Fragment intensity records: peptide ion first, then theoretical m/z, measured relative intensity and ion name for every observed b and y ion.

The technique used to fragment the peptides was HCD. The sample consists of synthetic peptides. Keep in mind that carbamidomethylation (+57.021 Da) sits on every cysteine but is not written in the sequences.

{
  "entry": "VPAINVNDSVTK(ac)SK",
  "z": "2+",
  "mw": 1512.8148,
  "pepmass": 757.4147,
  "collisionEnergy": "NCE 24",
  "MZ": [147.113, 197.128, 234.145, 268.166, 381.250, 404.250, 495.293, 505.298, 594.361, 623.836, 659.354, 691.398, 707.880, 806.425, 823.431, 910.463, 920.468, 1019.537, 1133.580, 1246.664, 1317.701],
  "ab": [3, 10, 6, 17, 19, 7, 15, 8, 9, 8, 2, 7, 100, 4, 4, 3, 39, 18, 58, 35, 16],
  "label": ["y1", "b2", "y2", "b3", "b4", "y3", "b5", "y4", "b6", "y11^2", "y12^2", "y6", "y13^2", "y7", "b8", "b9", "y8", "y9", "y10", "y11", "y12"]
}

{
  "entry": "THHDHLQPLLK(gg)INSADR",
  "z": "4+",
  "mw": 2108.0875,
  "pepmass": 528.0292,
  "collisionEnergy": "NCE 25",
  "MZ": [175.119, 239.114, 281.633, 290.146, 314.633, 338.175, 361.183, 371.175, 376.173, 414.238, 435.204, 448.215, 459.244, 478.925, 483.731, 515.786, 516.620, 540.273, 554.634, 562.258, 578.648, 596.815, 620.854, 624.334, 628.259, 675.342, 684.883, 717.884, 741.343, 774.426, 869.401, 917.480],
  "ab": [10, 26, 4, 4, 4, 3, 19, 12, 3, 5, 63, 55, 7, 20, 6, 6, 19, 33, 11, 100, 3, 39, 58, 27, 9, 37, 4, 23, 21, 4, 21, 4],
  "label": ["y1", "b2", "y5^2", "y2", "b5^2", "y6^2", "y3", "b6^2", "b3", "y10^3", "b7^2", "y4", "y7^2", "b11^3", "b8^2", "y8^2", "b12^3", "b9^2", "b13^3", "y5", "y14^3", "b10^2", "y10^2", "y15^3", "b5", "y6", "y11^2", "b11^2", "b6", "b12^2", "b7", "y7"]
}

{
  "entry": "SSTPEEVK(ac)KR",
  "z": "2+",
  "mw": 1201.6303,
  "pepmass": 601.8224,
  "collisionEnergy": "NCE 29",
  "MZ": [175.071, 175.119, 303.214, 415.740, 464.267, 473.319, 514.790, 558.306, 572.388, 701.430, 830.473, 927.526, 1028.573],
  "ab": [3, 5, 1, 3, 100, 5, 28, 4, 7, 11, 9, 48, 3],
  "label": ["b2", "y1", "y2", "y6^2", "y7^2", "y3", "y8^2", "y9^2", "y4", "y5", "y6", "y7", "y8"]
}